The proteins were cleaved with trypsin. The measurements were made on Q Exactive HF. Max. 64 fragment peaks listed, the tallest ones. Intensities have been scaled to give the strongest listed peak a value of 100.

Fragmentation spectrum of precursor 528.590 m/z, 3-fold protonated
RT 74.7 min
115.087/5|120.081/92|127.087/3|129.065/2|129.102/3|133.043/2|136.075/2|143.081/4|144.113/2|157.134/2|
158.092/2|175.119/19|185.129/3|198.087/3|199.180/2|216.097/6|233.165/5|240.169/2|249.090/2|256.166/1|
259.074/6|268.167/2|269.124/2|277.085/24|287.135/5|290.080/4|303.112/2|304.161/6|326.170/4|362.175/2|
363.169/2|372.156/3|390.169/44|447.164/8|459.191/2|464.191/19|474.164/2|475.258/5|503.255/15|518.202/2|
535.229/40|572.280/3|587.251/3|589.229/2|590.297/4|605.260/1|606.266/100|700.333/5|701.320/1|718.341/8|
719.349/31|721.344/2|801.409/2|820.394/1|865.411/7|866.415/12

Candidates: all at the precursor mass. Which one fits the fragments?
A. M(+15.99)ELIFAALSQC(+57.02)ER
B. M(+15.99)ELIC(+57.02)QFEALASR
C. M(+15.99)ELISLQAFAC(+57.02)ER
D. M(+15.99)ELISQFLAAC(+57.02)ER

Answer: D
The b and y ions that match come to 6 for A, 4 for B, 8 for C and 12 for D.

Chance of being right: 0.99
Fragment matches: 115.087 (int(AA-CO)); 120.081 (imm F); 133.043 (imm C(cam)); 143.081 (int(AA)); 157.134 (int(LA-CO)); 158.092 (y1-NH3); 175.119 (y1); 185.129 (int(LA)); 198.087 (int(SQ-H2O)); 216.097 (int(SQ)); 249.090 (a2); 256.166 (int(LAA)); 259.074 (b2-H2O); 277.085 (b2); 287.135 (y2-NH3); 290.080 (int(C(+57.02)E)); 303.112 (int(AAC(+57.02))); 304.161 (y2); 326.170 (b3-CH4SO); 362.175 (a3); 372.156 (b3-H2O); 390.169 (b3); 447.164 (y3-NH3); 464.191 (y3); 475.258 (a4); 503.255 (b4); 518.202 (y4-NH3); 535.229 (y4); 606.266 (y5); 700.333 (b6-H2O); 701.320 (b6-NH3); 718.341 (b6); 719.349 (y6); 801.409 (b7-CH4SO); 865.411 (b7); 866.415 (y7)